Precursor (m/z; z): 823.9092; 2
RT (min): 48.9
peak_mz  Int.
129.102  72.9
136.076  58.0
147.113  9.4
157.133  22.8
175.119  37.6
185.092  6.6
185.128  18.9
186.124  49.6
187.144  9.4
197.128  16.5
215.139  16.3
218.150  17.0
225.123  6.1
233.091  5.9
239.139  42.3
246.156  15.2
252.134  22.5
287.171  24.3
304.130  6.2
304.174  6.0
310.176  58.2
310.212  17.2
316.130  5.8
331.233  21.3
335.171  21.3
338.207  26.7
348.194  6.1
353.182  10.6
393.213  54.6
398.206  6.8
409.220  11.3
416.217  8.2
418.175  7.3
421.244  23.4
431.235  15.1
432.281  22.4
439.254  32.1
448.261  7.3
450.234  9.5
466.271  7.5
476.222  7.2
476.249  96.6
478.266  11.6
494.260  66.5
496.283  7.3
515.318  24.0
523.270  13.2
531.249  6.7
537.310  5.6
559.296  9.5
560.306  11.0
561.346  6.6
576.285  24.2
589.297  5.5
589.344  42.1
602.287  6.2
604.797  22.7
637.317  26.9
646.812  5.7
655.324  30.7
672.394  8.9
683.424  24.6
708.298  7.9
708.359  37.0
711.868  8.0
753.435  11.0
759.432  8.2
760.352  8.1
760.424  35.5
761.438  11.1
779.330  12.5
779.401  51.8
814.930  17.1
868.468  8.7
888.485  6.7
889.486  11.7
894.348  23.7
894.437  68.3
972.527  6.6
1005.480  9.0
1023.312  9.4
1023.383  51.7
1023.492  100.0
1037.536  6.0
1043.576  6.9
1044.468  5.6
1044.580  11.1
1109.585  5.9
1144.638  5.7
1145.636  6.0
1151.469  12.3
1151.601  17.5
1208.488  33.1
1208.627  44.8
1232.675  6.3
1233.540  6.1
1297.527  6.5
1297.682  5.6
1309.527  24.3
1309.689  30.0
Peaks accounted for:
136.076 immonium Y
175.119 y1
439.254 b4
637.317 y5
338.207 b3
576.285 y10²⁺
421.244 b4-H2O
604.797 y11²⁺
310.212 a3
197.128 a2
246.156 y2
523.270 y4
478.266 b5-H2O
409.220 y3
496.283 b5
225.123 b2
Ranking:
  [Gln->pyro-Glu]-QLITGKEDAANNYAR (near certain, 99%)
Modified residues: cyclisation to pyroglutamate on the N-terminus
Molecular formula: C70H111N21O25
Calculated mass: 1645.8060 Da
Error: -1.3 ppm
Bonds covered: 9 of 14
Order not shown by the fragments: Q1-L2, K6-A10

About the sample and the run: The sample material stems from Homo sapiens. Fragmentation technique: HCD.